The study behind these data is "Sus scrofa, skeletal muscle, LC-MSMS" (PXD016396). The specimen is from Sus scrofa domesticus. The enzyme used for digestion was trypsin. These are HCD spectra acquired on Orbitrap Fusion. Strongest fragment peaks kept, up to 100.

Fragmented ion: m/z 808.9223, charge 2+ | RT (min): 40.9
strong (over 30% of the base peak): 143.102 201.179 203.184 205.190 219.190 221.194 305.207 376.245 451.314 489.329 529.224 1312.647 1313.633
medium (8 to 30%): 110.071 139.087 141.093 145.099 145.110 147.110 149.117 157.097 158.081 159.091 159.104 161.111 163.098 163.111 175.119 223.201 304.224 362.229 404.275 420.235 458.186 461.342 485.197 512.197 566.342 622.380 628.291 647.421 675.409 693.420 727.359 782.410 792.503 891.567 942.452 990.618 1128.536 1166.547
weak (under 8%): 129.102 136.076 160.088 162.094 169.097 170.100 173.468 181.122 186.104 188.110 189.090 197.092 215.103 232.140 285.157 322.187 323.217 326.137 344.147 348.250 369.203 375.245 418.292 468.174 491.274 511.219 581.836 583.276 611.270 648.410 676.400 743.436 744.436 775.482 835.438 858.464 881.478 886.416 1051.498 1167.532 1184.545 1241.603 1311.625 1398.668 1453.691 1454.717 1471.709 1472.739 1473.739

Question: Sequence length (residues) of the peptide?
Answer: Number of residues: 8.

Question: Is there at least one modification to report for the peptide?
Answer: Yes, modified as follows: an iTRAQ 8-plex tag on the N-terminus, carbamidomethylation on C4 and an iTRAQ 8-plex tag on K8.

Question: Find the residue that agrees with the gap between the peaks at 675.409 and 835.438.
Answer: Gap of 160.029 observed, consistent with residue mass 160.031 for cysteine (C) with carbamidomethylation.

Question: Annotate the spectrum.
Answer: 159.091 [imm. W], 348.250 [a1], 376.245 [b1], 451.314 [y1], 461.342 [a2], 489.329 [b2], 566.342 [y2], 647.421 [a3], 675.409 [b3], 782.410 [y4], 835.438 [b4], 942.452 [y5], 1051.498 [b6], 1128.536 [y6], 1166.547 [b7], 1241.603 [y7]

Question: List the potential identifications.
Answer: [+304.2054]-ALWC[+57.0215]SEDK[+304.2054]
Confidence: confident, 99%
Next best: none close

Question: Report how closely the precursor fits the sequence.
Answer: A theoretical m/z of 808.9318 puts the error at -11.7 ppm.

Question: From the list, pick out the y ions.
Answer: y1, y2, y4, y5, y6 and y7.